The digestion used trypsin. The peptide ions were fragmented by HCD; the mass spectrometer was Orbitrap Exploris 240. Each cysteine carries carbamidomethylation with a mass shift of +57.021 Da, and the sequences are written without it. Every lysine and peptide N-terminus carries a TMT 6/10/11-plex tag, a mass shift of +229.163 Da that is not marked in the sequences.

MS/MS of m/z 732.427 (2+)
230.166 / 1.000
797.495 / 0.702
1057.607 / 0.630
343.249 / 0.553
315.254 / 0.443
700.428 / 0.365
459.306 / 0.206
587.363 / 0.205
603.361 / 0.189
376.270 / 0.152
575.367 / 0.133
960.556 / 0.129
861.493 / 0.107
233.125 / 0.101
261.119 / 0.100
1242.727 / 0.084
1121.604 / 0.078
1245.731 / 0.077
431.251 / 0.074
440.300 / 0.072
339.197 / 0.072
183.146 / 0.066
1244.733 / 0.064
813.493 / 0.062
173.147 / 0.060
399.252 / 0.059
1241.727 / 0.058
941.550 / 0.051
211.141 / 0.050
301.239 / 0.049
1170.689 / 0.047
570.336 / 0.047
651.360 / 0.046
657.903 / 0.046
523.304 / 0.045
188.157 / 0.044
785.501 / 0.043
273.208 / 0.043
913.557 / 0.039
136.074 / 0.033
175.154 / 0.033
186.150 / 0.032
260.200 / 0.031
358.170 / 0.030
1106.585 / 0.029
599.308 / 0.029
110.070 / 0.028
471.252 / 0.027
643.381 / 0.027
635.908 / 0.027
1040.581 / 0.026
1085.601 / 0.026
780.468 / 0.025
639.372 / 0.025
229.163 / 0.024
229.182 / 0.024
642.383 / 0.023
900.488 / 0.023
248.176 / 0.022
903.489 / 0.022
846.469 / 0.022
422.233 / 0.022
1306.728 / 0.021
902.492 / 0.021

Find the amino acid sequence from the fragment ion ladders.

The 2+ precursor ion, m/z 732.427, has neutral mass 1462.839 Da.

y fragments, read from the C-terminus, starting with one water and one proton (19.018):
y1 376.270: +357.252 = K(+229.16)
y2 523.304: +147.034 = M(+15.99)
y3 651.360: +128.056 = Q
y5 861.493: +210.133 = possibly L/I + P (order not shown)
y7 1121.604: +260.111 = possibly L/I + M(+15.99), or P + Y (order not shown)
Intact peptide (MH+) less the final y ion: 342.24 = L/I with the terminal +229.16

b-ion series, N-terminus onward, starting at 1.007 (a proton):
b1 343.249: +342.242 = L/I with the terminal +229.16
b2 440.300: +97.051 = P
b3 603.361: +163.061 = Y
b5 813.493: +210.132 = possibly L/I + P (order not shown)
b6 941.550: +128.057 = Q
Spacing between the final b ion and MH+ minus water: 504.29 = possibly K(+229.16) + M(+15.99) (order not shown)

Putting the steps together: LPY(210.132 Da)QM(ox)K. This is not a full sequence. Any L could be I.

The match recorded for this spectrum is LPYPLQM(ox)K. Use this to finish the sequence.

Gap 210.132 -> PL (210.137)
Whole peptide: calculated 1462.862 Da, measured 1462.839.

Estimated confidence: near certain, 99%
Labelled peaks: 230.166 -> whole tag | 797.495 -> y5-CH4SO | 1057.607 -> y7-CH4SO | 343.249 -> b1 | 315.254 -> a1 | 700.428 -> precursor-CH4SO^2 | 459.306 -> y2-CH4SO | 587.363 -> y3-CH4SO | 603.361 -> b3 | 376.270 -> y1 | 575.367 -> a3 | 960.556 -> y6-CH4SO | 861.493 -> y5 | 1121.604 -> y7 | 431.251 -> y5^2 | 440.300 -> b2 | 339.197 -> internal-PLQ | 813.493 -> b5 | 399.252 -> y5-CH4SO^2 | 941.550 -> b6 | 651.360 -> y3 | 523.304 -> y2 | 785.501 -> a5 | 913.557 -> a6 | 136.074 -> Y immonium | 358.170 -> internal-PYP | 599.308 -> internal-PYPLQ | 471.252 -> internal-PYPL